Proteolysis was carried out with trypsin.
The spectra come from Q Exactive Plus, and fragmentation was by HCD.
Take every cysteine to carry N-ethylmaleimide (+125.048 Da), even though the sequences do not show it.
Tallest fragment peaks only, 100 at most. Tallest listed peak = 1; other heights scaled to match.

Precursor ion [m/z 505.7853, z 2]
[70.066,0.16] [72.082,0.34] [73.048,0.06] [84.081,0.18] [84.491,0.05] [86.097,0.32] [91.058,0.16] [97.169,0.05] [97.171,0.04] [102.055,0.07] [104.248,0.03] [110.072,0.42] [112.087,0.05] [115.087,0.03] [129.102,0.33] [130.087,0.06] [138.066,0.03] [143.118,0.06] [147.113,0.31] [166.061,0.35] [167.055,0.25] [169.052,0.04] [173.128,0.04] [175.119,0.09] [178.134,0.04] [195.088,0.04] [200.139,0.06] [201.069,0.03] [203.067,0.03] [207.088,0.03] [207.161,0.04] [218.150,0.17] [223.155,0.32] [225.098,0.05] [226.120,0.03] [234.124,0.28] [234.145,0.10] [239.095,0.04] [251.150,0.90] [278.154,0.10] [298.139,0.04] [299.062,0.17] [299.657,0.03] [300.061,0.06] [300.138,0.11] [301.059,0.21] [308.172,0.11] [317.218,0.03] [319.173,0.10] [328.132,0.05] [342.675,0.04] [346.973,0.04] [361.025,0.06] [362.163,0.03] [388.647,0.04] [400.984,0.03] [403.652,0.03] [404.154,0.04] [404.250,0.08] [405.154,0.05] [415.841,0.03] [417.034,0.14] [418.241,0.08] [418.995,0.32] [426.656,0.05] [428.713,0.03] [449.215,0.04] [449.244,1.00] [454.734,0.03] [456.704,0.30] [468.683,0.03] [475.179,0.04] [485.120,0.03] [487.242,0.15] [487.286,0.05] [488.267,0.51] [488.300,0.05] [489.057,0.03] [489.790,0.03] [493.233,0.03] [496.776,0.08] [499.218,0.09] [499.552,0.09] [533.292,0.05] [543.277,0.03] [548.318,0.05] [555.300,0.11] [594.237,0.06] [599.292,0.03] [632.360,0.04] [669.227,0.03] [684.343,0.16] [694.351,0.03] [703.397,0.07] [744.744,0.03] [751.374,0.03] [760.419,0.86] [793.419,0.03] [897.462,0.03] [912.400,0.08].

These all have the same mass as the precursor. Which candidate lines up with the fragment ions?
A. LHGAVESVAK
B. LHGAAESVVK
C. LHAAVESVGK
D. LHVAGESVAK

Option A. Matches among the b and y ions: 13 for A, 8 for B, 5 for C and 11 for D.

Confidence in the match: 0.99
Identified fragments:
m/z 449.244: y9(2+)
m/z 251.150: b2
m/z 760.419: y8
m/z 110.072: immonium H
m/z 72.082: immonium V
m/z 129.102: y1-18
m/z 86.097: immonium L/I
m/z 223.155: a2
m/z 147.113: y1
m/z 84.081: immonium K-17
m/z 218.150: y2
m/z 308.172: b3
m/z 496.776: precursor-18(2+)
m/z 404.250: y4
m/z 703.397: y7
m/z 102.055: immonium E
m/z 130.087: y1-17
m/z 200.139: y2-18
m/z 533.292: y5
m/z 195.088: int(HG)
m/z 632.360: y6
m/z 694.351: b7
m/z 317.218: y3
m/z 793.419: b8
Another precursor seems to contribute: VCEHVGSR, charge 2, m/z 506.24; its peaks: y1 175.119, y3 319.173, b2 328.132, y4 418.241, y5 555.300, b4 594.237, y6 684.343, y7 912.400